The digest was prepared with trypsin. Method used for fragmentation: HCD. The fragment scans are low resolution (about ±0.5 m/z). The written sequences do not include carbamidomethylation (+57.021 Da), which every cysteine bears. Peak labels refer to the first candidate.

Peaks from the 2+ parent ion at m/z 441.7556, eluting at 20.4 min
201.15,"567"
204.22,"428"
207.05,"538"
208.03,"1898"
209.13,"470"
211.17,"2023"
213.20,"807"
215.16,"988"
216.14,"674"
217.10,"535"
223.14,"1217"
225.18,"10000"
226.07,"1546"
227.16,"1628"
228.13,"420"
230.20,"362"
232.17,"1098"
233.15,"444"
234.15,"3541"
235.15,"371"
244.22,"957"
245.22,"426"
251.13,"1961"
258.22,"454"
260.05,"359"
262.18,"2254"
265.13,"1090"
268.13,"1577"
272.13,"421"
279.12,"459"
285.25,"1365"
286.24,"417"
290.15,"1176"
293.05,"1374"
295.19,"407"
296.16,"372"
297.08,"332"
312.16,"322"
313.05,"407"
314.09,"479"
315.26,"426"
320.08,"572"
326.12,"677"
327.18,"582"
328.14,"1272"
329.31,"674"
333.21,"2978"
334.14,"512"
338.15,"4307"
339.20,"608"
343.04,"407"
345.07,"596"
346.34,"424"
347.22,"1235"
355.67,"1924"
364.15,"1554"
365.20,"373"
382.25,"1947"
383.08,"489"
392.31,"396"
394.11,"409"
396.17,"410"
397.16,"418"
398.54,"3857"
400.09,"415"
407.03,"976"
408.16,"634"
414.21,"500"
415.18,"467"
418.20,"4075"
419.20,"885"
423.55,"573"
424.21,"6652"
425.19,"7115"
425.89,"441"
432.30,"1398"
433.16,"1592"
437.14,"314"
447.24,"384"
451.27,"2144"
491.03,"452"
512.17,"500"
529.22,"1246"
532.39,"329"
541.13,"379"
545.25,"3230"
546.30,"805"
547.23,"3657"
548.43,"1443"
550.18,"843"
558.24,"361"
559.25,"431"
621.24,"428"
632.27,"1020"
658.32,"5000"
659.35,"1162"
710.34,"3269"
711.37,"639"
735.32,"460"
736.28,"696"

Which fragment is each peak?
y2 at 262.18, y3 at 333.21, y4 at 432.30, y5 at 545.25, y6 at 658.32, y7++ at 398.54, b2 at 225.18, b3 at 338.15, b4 at 451.27, y4-H2O at 414.21, b2-H2O at 207.05, b5-H2O at 532.39, y5 isotope at 546.30, y6 isotope at 659.35

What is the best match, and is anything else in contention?
SHILVADK
Match confidence: 0.99
Other possibilities: nothing close

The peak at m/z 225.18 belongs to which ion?
m/z 225.18 is b2: the first 2 residues (SH), charge 1+.

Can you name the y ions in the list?
y2, y3, y4, y5, y6 and y7.